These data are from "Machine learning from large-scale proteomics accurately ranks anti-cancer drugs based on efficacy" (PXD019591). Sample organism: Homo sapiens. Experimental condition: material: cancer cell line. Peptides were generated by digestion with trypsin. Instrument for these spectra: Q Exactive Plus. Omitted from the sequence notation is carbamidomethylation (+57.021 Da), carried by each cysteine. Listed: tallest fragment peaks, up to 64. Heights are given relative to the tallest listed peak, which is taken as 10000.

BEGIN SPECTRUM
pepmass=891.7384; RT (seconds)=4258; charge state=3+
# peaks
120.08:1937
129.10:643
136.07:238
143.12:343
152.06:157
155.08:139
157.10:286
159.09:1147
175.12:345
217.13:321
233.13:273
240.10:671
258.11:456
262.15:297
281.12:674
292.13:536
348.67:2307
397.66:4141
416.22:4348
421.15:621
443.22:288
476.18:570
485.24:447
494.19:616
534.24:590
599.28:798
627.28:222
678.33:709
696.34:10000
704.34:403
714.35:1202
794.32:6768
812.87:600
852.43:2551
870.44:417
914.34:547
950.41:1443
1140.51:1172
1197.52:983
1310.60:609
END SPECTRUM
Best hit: SGFSDPYCLLGIEQGVGVPGGS(ph)PGSR (confidence 0.90)
Precursor error: -0.3 ppm; Share of listed intensity explained: 86%; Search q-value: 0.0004; Protein match: Protein unc-13 homolog D (UNC13D, Q70J99); Organism: Homo sapiens; Precursor neutral mass: 2672.193 Da; Order not fixed by the main ion series: S1-F3, S4-D5, P6-C8, E13-V16, G17-V18, P19-S22, P23-G24
Peak assignments: Imm-F at 120.08, int GV-CO at 129.10, int PG at 155.08, int GV at 157.10, y1 at 175.12, int EQ-H2O at 240.10, int EQ at 258.11, y2 at 262.15, b3 at 292.13, y8-H3PO4²⁺ at 348.67, y8²⁺ at 397.66, y4 at 416.22, int PYC at 421.15, b5-H2O at 476.18, b5 at 494.19, int PYCL at 534.24, y7-H3PO4 at 599.28, y8-H3PO4 at 696.34, int PYCLLG at 704.34, y8 at 794.32, y10-H3PO4 at 852.43, b8 at 914.34, y10 at 950.41, b10 at 1140.51, b11 at 1197.52, b12 at 1310.60